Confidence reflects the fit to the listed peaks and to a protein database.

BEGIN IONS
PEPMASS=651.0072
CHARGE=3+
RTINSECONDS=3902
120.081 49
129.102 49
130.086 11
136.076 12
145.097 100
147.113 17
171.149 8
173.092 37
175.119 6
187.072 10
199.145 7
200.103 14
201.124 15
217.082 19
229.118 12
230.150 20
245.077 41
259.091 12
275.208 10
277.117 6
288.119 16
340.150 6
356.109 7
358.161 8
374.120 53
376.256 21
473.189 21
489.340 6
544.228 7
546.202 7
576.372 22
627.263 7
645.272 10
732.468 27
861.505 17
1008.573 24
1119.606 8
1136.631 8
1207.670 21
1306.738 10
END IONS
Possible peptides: {"TADEEVVAQFEGVSITKK": "99%"}
Modifications: none
Chemical formula: C85H139N21O31
Bonds covered: 14 of 17
From protein: Lipoprotein, putative (TDE_2350, Q73K72)
Protein positions: 65-82
Protein's organism: Treponema denticola
Measured neutral mass: 1950.000 Da
Assignments:
* 120.081 = immonium F
* 129.102 = y(1)-H2O
* 130.086 = y(1)-NH3
* 145.097 = a(2)
* 147.113 = y(1)
* 171.149 = internal VV-CO
* 173.092 = b(2)
* 187.072 = internal AD
* 199.145 = internal VV
* 200.103 = internal AQ
* 201.124 = internal SI
* 217.082 = internal DE-CO
* 229.118 = internal EV
* 230.150 = internal TK
* 245.077 = internal DE
* 259.091 = internal EE
* 275.208 = y(2)
* 277.117 = internal FE
* 288.119 = b(3)
* 340.150 = internal EEV-H2O
* 356.109 = internal DEE-H2O
* 358.161 = internal EEV
* 374.120 = internal DEE
* 376.256 = y(3)
* 473.189 = internal DEEV
* 489.340 = y(4)
* 546.202 = b(5)
* 576.372 = y(5)
* 627.263 = b(6)-H2O
* 645.272 = b(6)
* 732.468 = y(7)
* 861.505 = y(8)
* 1008.573 = y(9)
* 1119.606 = y(10)-NH3
* 1136.631 = y(10)
* 1207.670 = y(11)
* 1306.738 = y(12)

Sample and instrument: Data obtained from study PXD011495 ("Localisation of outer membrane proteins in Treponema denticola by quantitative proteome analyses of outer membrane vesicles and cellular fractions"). Sample origin: Treponema denticola ATCC 35405. Conditions of this sample: strain: ATCC 35405. The enzyme used for digestion was trypsin. Acquisition: HCD on Q Exactive.